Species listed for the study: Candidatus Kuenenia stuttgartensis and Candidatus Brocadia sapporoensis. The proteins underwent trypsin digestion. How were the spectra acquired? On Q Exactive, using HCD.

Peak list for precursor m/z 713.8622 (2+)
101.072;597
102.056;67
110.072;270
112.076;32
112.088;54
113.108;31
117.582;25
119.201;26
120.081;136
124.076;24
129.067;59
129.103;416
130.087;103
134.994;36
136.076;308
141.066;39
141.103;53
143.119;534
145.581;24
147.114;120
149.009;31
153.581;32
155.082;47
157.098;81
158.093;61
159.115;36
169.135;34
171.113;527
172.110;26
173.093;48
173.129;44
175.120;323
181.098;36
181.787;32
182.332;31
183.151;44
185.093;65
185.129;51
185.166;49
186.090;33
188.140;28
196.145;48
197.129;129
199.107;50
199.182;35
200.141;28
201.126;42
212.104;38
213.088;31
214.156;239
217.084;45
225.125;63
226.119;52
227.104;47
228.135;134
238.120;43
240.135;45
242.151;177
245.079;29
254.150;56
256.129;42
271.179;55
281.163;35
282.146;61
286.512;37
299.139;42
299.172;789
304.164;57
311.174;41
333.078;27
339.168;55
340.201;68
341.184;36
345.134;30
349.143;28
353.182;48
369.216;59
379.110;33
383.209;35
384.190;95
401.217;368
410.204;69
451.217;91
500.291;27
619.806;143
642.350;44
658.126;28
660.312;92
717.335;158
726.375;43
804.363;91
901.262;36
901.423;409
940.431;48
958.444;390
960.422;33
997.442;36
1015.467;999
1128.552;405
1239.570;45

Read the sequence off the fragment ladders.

The precursor, m/z 713.8622 with charge state 2+, has neutral mass 1425.710 Da.

Here is the y series, read from the C-terminus and starting from water plus a proton (19.018):
y1 175.120: +156.102 = R
y2 304.164: +129.044 = E
y3 401.217: +97.053 = P
y 660.312: +259.095 = possibly C(+57.02) + V, or M + Q (order not shown)
y 717.335: +57.023 = G
y 804.363: +87.028 = S
y 901.423: +97.060 = P
y 958.444: +57.021 = G
y 1015.467: +57.023 = G
y 1128.552: +113.085 = L/I
How far from the last y ion to MH+? 298.17 = a gap (residues unknown)

Series: b; read from: N-terminus; start: a proton (1.007):
b2 171.113: +170.106 = possibly A + V, or G + L/I (order not shown)
b3 299.172: +128.059 = Q

The steps fix <gap 170.106>QLGGPSG<gap 259.095>PER, where a mass stands for residues that they leave open. L = Leu or Ile.

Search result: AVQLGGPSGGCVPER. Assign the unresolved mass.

170.106 Da is AV, whose residues add up to 170.106.
259.095 Da is GCV, whose residues add up to 259.099.
Calculated mass 1425.703 Da; observed 1425.710 Da.

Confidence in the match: 0.99
What each peak is: 101.072 [Imm-Q], 102.056 [Imm-E], 112.088 [Imm-R-NH3], 143.119 [a2+], 155.082 [internal GP], 157.098 [internal PS-CO], 158.093 [y1-NH3+], 169.135 [internal VP-CO], 171.113 [b2+], 175.120 [y1+], 185.093 [internal PS], 197.129 [internal VP], 199.107 [internal PE-CO], 200.141 [internal VQ-CO], 212.104 [internal GGP], 214.156 [internal QL-CO], 227.104 [internal PE], 228.135 [internal VQ], 242.151 [internal QL], 271.179 [a3+], 281.163 [b3-H2O+], 282.146 [b3-NH3+], 299.139 [internal GGPS], 299.172 [b3+], 304.164 [y2+], 383.209 [y3-H2O+], 384.190 [y3-NH3+], 401.217 [y3+], 451.217 [y9++], 619.806 [y13-H2O++], 660.312 [y6+], 717.335 [y7+], 804.363 [y8+], 901.423 [y9+], 940.431 [y10-H2O+], 958.444 [y10+], 1015.467 [y11+], 1128.552 [y12+]